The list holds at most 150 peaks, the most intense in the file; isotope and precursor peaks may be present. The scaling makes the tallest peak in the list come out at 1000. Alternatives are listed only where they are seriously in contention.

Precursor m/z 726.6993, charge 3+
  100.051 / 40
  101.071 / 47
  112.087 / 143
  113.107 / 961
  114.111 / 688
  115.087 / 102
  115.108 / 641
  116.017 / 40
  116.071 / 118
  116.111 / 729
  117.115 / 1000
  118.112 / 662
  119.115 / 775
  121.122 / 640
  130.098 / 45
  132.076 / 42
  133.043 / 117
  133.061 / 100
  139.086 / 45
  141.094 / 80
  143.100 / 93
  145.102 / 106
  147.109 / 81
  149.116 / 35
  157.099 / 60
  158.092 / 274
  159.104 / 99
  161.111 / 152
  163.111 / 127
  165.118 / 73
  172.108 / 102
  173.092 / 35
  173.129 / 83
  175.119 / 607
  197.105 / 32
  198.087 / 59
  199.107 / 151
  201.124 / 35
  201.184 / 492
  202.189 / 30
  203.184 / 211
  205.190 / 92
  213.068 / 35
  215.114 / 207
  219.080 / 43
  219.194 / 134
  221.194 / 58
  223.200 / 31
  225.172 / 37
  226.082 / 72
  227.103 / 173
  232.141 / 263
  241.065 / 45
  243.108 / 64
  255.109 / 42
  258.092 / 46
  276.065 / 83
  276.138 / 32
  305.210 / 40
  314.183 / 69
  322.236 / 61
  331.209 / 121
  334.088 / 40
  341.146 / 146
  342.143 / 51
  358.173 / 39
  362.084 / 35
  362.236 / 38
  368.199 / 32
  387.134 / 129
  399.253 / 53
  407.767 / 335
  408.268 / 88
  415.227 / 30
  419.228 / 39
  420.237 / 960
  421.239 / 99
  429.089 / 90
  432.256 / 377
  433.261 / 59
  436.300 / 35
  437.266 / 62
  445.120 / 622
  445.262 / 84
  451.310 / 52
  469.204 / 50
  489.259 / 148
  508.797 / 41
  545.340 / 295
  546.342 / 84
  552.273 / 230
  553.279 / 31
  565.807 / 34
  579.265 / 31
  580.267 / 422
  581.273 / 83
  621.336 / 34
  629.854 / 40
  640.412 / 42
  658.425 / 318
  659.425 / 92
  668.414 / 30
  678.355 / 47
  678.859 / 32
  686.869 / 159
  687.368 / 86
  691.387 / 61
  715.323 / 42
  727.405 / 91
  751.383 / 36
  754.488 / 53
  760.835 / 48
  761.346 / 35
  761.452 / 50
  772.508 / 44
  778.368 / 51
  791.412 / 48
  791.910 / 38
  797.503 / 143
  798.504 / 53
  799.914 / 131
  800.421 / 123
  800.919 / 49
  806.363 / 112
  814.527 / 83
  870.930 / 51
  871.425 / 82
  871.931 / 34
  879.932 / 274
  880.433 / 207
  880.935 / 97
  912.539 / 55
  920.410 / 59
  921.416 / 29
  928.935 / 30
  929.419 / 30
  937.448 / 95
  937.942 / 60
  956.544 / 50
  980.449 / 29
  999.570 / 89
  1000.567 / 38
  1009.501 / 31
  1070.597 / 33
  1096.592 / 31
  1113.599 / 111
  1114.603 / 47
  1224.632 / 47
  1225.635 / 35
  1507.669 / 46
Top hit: [iTRAQ8plex]-DC[Carbamidomethyl]PENQNSDRIITVGR
Probability: 99%
Also possible: -
PTMs: an iTRAQ 8-plex tag on the N-terminus and carbamidomethylation on C2; Formula: C81[13C]7H148N29[15N]O32S; Theoretical neutral mass: 2177.0802 Da; Intensity explained: 73%; Cleavages seen: 13 of 15; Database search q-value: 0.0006; Protein: Zinc finger CCHC domain-containing protein 9 (Zcchc9, Q5XII6); Protein positions: 225-240; Precursor neutral mass: 2177.076 Da
Peak labels:
117.115,reporter
113.107,reporter
420.237,b1
119.115,reporter
116.111,reporter
114.111,reporter
118.112,reporter
115.108,reporter
121.122,reporter
175.119,y1
580.267,b2
432.256,y4
407.767,y7^2+
658.425,y6
545.340,y5
879.932,y15^2+
158.092,y1-NH3
232.141,y2
552.273,a2
880.433,y15^2+ iso1
215.114,y2-NH3
227.103,int(PE)
686.869,y12^2+
199.107,int(PE-CO)
341.146,int(PEN)
112.087,Imm-R-NH3
797.503,y7-NH3
799.914,y14^2+
387.134,int(C[Carbamidomethyl]PE)
800.421,y14^2+ iso1
331.209,y3
133.043,Imm-C(cam)
806.363,b4
1113.599,y10-NH3
421.239,b1 iso1
880.935,y15^2+ iso2
659.425,y6 iso1
408.268,y7^2+ iso1
687.368,y12^2+ iso1
546.342,y5 iso1
173.129,int(TV-CO)
581.273,b2 iso1
814.527,y7
871.425,y15-NH3^2+
314.183,y3-NH3
243.108,int(NQ)
157.099,int(VG)
433.261,y4 iso1
920.410,b5
798.504,y7-NH3 iso1
399.253,y7-NH3^2+
870.930,y15-H2O^2+
778.368,a4
469.204,int(PENQ)
800.919,y14^2+ iso2
760.835,b10^2+
791.412,y14-NH3^2+
1114.603,y10-NH3 iso1
678.355,y12-NH3^2+
101.071,Imm-Q
258.092,int(C[Carbamidomethyl]P)
640.412,y6-H2O
508.797,y9^2+
305.210,whole tag
629.854,y11^2+
791.910,y14-NH3^2+ iso1
751.383,y13^2+
201.124,int(TV)
761.346,b10^2+ iso1
621.336,y11-NH3^2+
871.931,y15-NH3^2+ iso1
678.859,y12-NH3^2+ iso1
553.279,a2 iso1
415.227,y4-NH3
921.416,b5 iso1

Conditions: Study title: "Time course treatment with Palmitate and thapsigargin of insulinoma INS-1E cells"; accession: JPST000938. Taxonomy: Rattus rattus. Experimental condition: material: INS-1E insulinoma cells; strain: INS-1E. Digestion protease: trypsin. Spectra were acquired by HCD fragmentation; the instrument was LTQ Orbitrap Velos.